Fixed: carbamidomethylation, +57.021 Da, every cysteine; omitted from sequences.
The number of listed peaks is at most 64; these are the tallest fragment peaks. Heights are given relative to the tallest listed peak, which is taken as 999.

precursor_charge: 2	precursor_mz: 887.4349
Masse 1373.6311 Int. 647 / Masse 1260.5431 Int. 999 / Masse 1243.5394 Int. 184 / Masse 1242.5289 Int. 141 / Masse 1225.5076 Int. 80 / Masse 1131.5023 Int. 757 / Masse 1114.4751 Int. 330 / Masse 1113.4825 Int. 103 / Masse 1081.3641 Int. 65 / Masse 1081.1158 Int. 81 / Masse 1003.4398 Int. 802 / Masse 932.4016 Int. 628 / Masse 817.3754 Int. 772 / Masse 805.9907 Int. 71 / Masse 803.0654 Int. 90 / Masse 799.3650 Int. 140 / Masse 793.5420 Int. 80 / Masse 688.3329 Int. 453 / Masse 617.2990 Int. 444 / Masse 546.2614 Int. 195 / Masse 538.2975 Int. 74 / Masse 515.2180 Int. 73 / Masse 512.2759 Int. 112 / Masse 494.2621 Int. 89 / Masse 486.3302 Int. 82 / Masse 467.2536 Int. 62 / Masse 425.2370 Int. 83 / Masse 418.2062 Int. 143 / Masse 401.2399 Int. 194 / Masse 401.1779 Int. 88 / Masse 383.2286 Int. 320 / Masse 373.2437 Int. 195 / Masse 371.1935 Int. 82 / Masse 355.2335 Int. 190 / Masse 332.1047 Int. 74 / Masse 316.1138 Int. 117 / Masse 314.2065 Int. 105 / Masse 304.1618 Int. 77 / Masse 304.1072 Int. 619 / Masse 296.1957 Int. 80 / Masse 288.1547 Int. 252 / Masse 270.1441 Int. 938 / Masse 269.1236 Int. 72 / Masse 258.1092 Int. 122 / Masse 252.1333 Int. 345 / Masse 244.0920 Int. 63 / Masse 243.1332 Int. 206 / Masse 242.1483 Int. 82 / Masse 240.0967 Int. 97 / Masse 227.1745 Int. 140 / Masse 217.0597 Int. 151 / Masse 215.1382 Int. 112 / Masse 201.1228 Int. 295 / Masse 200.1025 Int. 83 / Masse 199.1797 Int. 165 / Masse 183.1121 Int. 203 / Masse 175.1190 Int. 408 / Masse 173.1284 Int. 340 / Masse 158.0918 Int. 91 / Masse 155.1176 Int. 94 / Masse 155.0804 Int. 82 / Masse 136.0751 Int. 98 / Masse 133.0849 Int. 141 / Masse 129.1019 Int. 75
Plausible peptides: {"LSSILEQADEAAQNER": 0.99}
PTMs: none | Precursor error: +0.7 ppm | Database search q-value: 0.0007 | From protein: Uncharacterized protein MSMEG_2731/MSMEI_2664 (MSMEG_2731, A0QVX6) | Taxon: Mycolicibacterium smegmatis | Precursor neutral mass: 1772.855 Da
Identified fragments:
Masse 1373.6311 Int. 647 [y_12+] / Masse 1260.5431 Int. 999 [y_11+] / Masse 1243.5394 Int. 184 [y_11-H2O+ iso1] / Masse 1242.5289 Int. 141 [y_11-H2O+] / Masse 1225.5076 Int. 80 [n/a] / Masse 1131.5023 Int. 757 [y_10+] / Masse 1114.4751 Int. 330 [y_10-NH3+] / Masse 1113.4825 Int. 103 [y_10-H2O+] / Masse 1081.3641 Int. 65 [n/a] / Masse 1081.1158 Int. 81 [n/a] / Masse 1003.4398 Int. 802 [y_9+] / Masse 932.4016 Int. 628 [y_8+] / Masse 817.3754 Int. 772 [y_7+] / Masse 805.9907 Int. 71 [n/a] / Masse 803.0654 Int. 90 [n/a] / Masse 799.3650 Int. 140 [y_7-H2O+] / Masse 793.5420 Int. 80 [n/a] / Masse 688.3329 Int. 453 [y_6+] / Masse 617.2990 Int. 444 [y_5+] / Masse 546.2614 Int. 195 [y_4+] / Masse 538.2975 Int. 74 [n/a] / Masse 515.2180 Int. 73 [n/a] / Masse 512.2759 Int. 112 [n/a] / Masse 494.2621 Int. 89 [n/a] / Masse 486.3302 Int. 82 [n/a] / Masse 467.2536 Int. 62 [n/a] / Masse 425.2370 Int. 83 [n/a] / Masse 418.2062 Int. 143 [y_3+] / Masse 401.2399 Int. 194 [b_4+] / Masse 401.1779 Int. 88 [y_3-NH3+] / Masse 383.2286 Int. 320 [b_4-H2O+] / Masse 373.2437 Int. 195 [a_4+] / Masse 371.1935 Int. 82 [int(LEQ)] / Masse 355.2335 Int. 190 [n/a] / Masse 332.1047 Int. 74 [n/a] / Masse 316.1138 Int. 117 [int(ADE)] / Masse 314.2065 Int. 105 [int(SIL)] / Masse 304.1618 Int. 77 [y_2+] / Masse 304.1072 Int. 619 [n/a] / Masse 296.1957 Int. 80 [int(SIL-H2O)] / Masse 288.1547 Int. 252 [b_3+] / Masse 270.1441 Int. 938 [b_3-H2O+] / Masse 269.1236 Int. 72 [n/a] / Masse 258.1092 Int. 122 [int(EQ)] / Masse 252.1333 Int. 345 [n/a] / Masse 244.0920 Int. 63 [int(NE)] / Masse 243.1332 Int. 206 [int(LE)] / Masse 242.1483 Int. 82 [n/a] / Masse 240.0967 Int. 97 [int(EQ-H2O)] / Masse 227.1745 Int. 140 [int(IL)] / Masse 217.0597 Int. 151 [n/a] / Masse 215.1382 Int. 112 [int(LE-CO)] / Masse 201.1228 Int. 295 [b_2+] / Masse 200.1025 Int. 83 [int(QA)] / Masse 199.1797 Int. 165 [int(IL-CO)] / Masse 183.1121 Int. 203 [b_2-H2O+] / Masse 175.1190 Int. 408 [y_1+] / Masse 173.1284 Int. 340 [a_2+] / Masse 158.0918 Int. 91 [y_1-NH3+] / Masse 155.1176 Int. 94 [n/a] / Masse 155.0804 Int. 82 [n/a] / Masse 136.0751 Int. 98 [n/a] / Masse 133.0849 Int. 141 [n/a] / Masse 129.1019 Int. 75 [n/a]

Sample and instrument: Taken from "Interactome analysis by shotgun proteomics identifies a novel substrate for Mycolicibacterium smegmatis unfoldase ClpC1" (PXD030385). Sample source (organism): Mycolicibacterium smegmatis MC2 155. Sample details: strain: MC2155; treatment: anti-FLAG co-immunoprecipitation. Digest: trypsin. Spectra from Q Exactive.